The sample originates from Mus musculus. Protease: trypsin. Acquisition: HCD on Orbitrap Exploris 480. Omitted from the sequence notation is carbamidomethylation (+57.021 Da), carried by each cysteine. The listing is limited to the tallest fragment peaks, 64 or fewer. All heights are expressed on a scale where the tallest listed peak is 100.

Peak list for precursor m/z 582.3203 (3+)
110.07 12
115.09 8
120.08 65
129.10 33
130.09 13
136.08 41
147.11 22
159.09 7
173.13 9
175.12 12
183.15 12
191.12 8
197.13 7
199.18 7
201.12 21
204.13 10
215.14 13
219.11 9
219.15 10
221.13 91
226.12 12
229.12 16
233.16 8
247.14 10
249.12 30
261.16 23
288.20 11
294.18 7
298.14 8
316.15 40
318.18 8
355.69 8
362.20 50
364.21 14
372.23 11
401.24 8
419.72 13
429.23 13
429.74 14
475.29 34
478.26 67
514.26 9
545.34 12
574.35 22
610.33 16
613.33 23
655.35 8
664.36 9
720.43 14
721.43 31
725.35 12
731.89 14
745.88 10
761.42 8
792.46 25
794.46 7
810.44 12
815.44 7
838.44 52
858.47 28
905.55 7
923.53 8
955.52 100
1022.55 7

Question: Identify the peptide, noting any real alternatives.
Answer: TFISDLLPPTDKELR
Estimated probability: 0.99

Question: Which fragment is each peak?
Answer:
120.08 → imm F
175.12 → y1
221.13 → a2
249.12 → b2
288.20 → y2
298.14 → internal ISD-H2O
316.15 → internal ISD
362.20 → b3
429.23 → internal ISDL
429.74 → y7++
478.26 → y8++
545.34 → y4
761.42 → y6
858.47 → y7
955.52 → y8

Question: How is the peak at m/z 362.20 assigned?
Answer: m/z 362.20 is labelled b3, which refers to the first 3 residues (TFI), charge 1+.

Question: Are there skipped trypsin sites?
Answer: The enzyme failed to cut after K12, giving a count of 1.